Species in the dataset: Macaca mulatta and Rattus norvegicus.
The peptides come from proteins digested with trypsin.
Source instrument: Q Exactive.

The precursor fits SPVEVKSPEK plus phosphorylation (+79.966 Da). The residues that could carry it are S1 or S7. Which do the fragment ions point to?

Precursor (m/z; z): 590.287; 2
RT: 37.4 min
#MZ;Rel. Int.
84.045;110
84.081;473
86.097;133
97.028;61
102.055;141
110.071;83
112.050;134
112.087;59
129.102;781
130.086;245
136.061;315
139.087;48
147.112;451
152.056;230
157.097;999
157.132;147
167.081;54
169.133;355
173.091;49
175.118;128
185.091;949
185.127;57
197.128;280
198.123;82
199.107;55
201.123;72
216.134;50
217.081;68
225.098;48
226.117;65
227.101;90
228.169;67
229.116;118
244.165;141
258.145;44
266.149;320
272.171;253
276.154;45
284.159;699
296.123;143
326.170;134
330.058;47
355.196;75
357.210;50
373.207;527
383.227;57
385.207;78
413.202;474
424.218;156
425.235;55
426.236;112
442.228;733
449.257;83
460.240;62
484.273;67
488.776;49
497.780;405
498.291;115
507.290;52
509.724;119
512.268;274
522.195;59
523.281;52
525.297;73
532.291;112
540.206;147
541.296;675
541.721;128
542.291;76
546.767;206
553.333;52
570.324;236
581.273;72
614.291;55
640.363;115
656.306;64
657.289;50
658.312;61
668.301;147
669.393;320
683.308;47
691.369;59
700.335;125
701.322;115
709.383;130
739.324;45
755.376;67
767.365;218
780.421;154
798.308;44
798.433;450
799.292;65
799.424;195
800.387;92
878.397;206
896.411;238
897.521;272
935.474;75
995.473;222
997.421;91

S7 accounts for b2 at 185.091, b3 at 284.159 and b4 at 413.202, which S1 cannot do. It is on S7, making the peptide SPVEVKS(+79.97)PEK.

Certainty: near certain
Peak assignments: imm. E-H2O at 84.045, imm. K-NH3 at 84.081, imm. E at 102.055, y1-H2O at 129.102, y1-NH3 at 130.086, y1 at 147.112, a2 at 157.097, b2-H2O at 167.081, internal PV-CO at 169.133, b2 at 185.091, internal PV at 197.128, internal PE-CO at 199.107, internal VE-CO at 201.123, internal PE at 227.101, internal VK at 228.169, internal VE at 229.116, y2-H2O at 258.145, b3-H2O at 266.149, y2 at 276.154, b3 at 284.159, internal PVE at 326.170, y3-H2O at 355.196, internal EVK at 357.210, y3 at 373.207, a4 at 385.207, b4 at 413.202, internal PVEV at 425.235, y4-H3PO4 at 442.228, y8-H3PO4^2 at 449.257, a5 at 484.273, y9-H3PO4^2 at 497.780, b5 at 512.268, y4-H2O at 522.195, y4 at 540.206, prec-H3PO4^2 at 541.296, y9^2 at 546.767, internal PVEVK at 553.333, y5-H3PO4 at 570.324, prec-H2O^2 at 581.273, b6 at 640.363, y5 at 668.301, y6-H3PO4 at 669.393, b7-H3PO4 at 709.383, y6 at 767.365, y7-H3PO4 at 798.433, y7-H2O at 878.397, y7 at 896.411, b9-H3PO4 at 935.474, y8 at 995.473